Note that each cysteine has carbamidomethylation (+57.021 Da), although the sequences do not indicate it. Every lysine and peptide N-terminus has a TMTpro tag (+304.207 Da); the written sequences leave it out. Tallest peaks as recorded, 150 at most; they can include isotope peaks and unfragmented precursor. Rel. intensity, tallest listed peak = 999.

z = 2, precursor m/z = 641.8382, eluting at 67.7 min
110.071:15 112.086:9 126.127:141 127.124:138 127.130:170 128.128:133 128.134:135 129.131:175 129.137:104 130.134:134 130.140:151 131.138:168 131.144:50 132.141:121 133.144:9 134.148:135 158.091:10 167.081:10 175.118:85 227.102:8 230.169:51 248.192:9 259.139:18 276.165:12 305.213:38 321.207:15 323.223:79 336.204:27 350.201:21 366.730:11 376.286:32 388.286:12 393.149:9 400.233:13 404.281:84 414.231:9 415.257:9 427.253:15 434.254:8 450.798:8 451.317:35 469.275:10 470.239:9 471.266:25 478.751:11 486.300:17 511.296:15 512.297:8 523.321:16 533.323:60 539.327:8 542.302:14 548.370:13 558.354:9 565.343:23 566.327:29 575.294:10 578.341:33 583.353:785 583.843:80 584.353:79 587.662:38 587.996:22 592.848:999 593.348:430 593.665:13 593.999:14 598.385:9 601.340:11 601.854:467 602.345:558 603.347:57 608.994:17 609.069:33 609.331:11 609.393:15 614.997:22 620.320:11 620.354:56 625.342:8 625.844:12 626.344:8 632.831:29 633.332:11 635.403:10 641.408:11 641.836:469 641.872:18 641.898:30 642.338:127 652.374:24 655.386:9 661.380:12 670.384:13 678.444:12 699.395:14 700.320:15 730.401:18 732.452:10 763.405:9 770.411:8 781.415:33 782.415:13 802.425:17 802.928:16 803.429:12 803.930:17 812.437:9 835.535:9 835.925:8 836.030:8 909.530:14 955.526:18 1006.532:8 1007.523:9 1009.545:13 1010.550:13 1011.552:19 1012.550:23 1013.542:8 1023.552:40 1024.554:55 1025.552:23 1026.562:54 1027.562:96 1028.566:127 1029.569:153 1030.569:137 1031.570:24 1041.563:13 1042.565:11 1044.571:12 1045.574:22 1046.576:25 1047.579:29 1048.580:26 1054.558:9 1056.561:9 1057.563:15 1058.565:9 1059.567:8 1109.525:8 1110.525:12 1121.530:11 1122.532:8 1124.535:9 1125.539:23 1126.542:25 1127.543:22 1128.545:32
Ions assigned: 112.09: imm R-NH3 | 126.13: reporter ion | 127.12: reporter ion | 127.13: reporter ion | 128.13: reporter ion | 128.13: reporter ion | 129.13: reporter ion | 129.14: reporter ion | 130.13: reporter ion | 130.14: reporter ion | 131.14: reporter ion | 131.14: reporter ion | 132.14: reporter ion | 133.14: reporter ion | 134.15: reporter ion | 158.09: y1-NH3 | 175.12: y1 | 305.21: tag ion | 469.28: y4-NH3 | 486.30: y4 | 533.32: b2 | 565.34: y5-H2O | 566.33: y5-NH3 | 583.35: y5 | 584.35: y5 13C | 592.85: precursor-H3PO4^2 | 593.35: precursor-H3PO4^2 13C | 602.35: b3-H3PO4 | 603.35: b3-H3PO4 13C | 632.83: precursor-H2O^2 | 633.33: precursor-H2O^2 13C | 641.84: precursor^2 | 642.34: precursor^2 13C | 652.37: y6-H3PO4 | 699.40: b4-H3PO4 | 700.32: b3
Likeliest peptide: DIS(+79.97)PLTPR (prob. 0.75) or DIS(+79.97)PLPTR (prob. 0.20)

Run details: The sample: fraction: 6. For digestion, trypsin was used. MS2 fragmentation method: HCD.